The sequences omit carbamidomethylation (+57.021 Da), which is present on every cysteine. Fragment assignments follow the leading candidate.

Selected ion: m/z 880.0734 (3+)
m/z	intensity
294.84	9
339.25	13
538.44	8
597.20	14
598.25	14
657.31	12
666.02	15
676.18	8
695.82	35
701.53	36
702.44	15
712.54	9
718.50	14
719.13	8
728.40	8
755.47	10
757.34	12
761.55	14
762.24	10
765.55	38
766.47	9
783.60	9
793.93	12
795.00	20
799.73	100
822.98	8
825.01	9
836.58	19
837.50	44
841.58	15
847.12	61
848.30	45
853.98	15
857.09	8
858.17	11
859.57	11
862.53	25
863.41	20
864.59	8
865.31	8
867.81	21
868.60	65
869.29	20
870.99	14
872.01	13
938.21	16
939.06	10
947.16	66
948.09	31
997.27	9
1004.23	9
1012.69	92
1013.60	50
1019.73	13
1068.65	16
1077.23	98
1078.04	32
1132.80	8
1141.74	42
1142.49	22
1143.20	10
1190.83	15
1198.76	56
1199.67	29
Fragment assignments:
mz,ion
799.73,y19^3
1077.23,y17^2
1012.69,y16^2
947.16,y15^2
847.12,y13^2
1198.76,y19^2
837.50,y20^3
1141.74,y18^2
765.55,y12^2
701.53,y11^2
666.02,y10^2
598.25,b5-17
597.20,b5-18
761.55,y18^3
339.25,b3-18
294.84,y4^2
1132.80,y18-18^2
728.40,b6-18
719.13,b12^2
Interpretation: ELNEEMEAYKAQQEELDEQRR (near certain, 99%)
Modifications: none
Chemical formula: C108H172N32O43S
Theoretical neutral mass: 2637.1977 Da
Matched intensity: 49%
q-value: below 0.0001
Stretches of unproven order: E7-A8, Q13-D17, E18-R21

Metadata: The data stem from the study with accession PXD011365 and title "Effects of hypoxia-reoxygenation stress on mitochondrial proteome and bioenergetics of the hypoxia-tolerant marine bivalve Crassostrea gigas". Organism(s): Magallana gigas. The sample: material: gill mitochondria; extract: phosphoprotein-enriched mitochondrial proteins. The enzyme used for digestion was trypsin. Fragments were measured at unit resolution, so match them within 0.5 m/z.